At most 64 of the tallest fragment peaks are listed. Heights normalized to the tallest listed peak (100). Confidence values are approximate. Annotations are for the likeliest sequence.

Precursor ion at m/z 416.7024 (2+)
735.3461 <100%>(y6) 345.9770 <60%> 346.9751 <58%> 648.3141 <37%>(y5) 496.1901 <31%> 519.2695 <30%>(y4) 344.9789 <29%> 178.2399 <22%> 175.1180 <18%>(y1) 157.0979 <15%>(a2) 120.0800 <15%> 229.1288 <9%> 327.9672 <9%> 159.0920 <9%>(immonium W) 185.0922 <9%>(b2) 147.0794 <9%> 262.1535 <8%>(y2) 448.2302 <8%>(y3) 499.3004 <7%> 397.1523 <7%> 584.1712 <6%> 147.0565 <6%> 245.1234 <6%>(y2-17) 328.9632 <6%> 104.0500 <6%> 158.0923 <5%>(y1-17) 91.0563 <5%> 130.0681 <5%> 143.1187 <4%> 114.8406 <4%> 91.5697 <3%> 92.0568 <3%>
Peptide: PSEAWSR (prob. 99%)
Mods: none
Molecular formula: C36H53N11O12
Calculated monoisotopic mass: 831.3875 Da
Precursor error: +3.3 ppm
Backbone bonds with an ion: 6 of 6
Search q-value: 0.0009
Protein: Photosystem II CP47 reaction center protein (psbB, Q1XDG4)
Residues: 298-304
Measured neutral mass: 831.390 Da
Specificity: one end was not made by the enzyme
Order taken from the database: none

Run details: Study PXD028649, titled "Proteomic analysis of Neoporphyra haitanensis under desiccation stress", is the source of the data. The sample was sourced from Pyropia haitanensis. Sample conditions: material: thalli; treatment: hydrated (control). Digestion: trypsin. MS/MS on Orbitrap Fusion Lumos, fragmentation by HCD.